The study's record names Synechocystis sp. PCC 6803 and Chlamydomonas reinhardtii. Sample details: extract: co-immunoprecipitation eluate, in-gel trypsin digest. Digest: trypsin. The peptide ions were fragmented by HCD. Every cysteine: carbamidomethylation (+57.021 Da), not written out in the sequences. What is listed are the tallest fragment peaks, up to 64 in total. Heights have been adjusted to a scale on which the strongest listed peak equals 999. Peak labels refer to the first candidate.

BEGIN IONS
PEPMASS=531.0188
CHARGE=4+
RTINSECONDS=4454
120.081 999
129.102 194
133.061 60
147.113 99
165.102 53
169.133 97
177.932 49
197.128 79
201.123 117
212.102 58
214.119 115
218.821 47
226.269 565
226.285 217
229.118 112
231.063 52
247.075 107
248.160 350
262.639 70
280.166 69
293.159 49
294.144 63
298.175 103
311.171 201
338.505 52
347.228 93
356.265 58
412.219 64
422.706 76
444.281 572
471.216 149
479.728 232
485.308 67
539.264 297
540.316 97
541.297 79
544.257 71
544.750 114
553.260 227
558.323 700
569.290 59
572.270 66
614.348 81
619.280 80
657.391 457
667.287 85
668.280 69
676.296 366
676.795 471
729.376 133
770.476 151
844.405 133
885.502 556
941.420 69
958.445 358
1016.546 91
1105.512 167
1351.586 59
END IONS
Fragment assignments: y1+ 147.113, y2+ 248.160, y3+ 347.228, y4+ 444.281, y5+ 558.323, y6+ 657.391, y7+ 770.476, y8+ 885.502, y9+ 1016.546, b2++ 129.102, b3+ 356.265, b4+ 485.308, b5+ 614.348, b6+ 729.376, b7+ 844.405, b7++ 422.706, b8+ 958.445, b8++ 479.728, b9+ 1105.512, b9++ 553.260, b11+ 1351.586, b11++ 676.296, y5-H2O+ 540.316, y5-NH3+ 541.297, b8-NH3+ 941.420, b8-NH3++ 471.216, b9-H2O++ 544.257, b9-NH3++ 544.750, b11-H2O++ 667.287, internal PV-CO 169.133, internal PV 197.128, internal VT 201.123, internal NP 212.102, internal VN 214.119, internal VE 229.118, internal MD 247.075, internal PVT-H2O 280.166, internal PVT 298.175, internal VNP 311.171, internal NPVT 412.219, Imm-F 120.081, b11++ iso1 676.795
Likeliest peptide: KKVEEDDNFMDLVNPVTK, probability 0.99
Modified residues: none | Molecular formula: C92H149N23O32S | Error: +0.1 ppm | Bond coverage: 16 of 17 | Protein: glutamate--tRNA ligase (CHLRE_11g467547v5, A8JF35) | Observed mass: 2120.046 Da